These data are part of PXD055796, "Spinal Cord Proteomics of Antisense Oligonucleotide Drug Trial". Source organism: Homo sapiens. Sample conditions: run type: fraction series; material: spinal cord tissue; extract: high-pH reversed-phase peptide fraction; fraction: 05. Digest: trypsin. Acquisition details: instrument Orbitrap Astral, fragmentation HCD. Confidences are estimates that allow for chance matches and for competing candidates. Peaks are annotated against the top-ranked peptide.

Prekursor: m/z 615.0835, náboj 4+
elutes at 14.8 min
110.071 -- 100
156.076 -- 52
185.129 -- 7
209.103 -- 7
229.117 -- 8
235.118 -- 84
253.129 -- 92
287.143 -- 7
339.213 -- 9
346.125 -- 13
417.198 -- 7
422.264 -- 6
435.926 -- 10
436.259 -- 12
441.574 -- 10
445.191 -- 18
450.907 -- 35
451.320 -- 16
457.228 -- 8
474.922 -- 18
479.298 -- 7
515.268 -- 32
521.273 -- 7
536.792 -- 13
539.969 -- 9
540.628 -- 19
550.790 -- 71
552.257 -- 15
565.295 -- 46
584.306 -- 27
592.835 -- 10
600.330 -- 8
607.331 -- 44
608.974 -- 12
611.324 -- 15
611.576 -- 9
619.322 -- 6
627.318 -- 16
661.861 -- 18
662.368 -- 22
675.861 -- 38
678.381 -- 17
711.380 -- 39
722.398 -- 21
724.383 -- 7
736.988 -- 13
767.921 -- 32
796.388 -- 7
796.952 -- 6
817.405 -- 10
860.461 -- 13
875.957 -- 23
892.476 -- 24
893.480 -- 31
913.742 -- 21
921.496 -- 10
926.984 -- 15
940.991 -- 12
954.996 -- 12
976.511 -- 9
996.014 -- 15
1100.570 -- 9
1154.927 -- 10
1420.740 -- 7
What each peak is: 110.071 H immonium, 253.129 y2, 235.118 y2-H2O, 550.790 b7++, 156.076 y1, 565.295 b2, 607.331 b8++, 711.380 b10++, 675.861 b9++, 450.907 b9+++, 515.268 b6++, 767.921 b11++, 584.306 b13+++, 892.476 b5, 875.957 b13++, 445.191 int(TDEV), 678.381 b3, 627.318 b14+++, 346.125 int(TDE), 436.259 b1, 1100.570 b7, 457.228 int(EIVD), 229.117 int(EV), 479.298 y4, 209.103 int(HA), 185.129 int(AL)
Peptide call: [TMTpro]-MEIVDHALHALTDEVIIPH
Reliability: near certain
PTMs: a TMTpro tag on the N-terminus
Error: -0.4 ppm
Intensity explained: 65%
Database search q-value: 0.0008
Source protein: Catenin delta-1 (CTNND1, O60716)
Protein positions: 487-505
Protein's organism: Homo sapiens
Observed mass: 2456.305 Da
Cleavage: one end was not made by the enzyme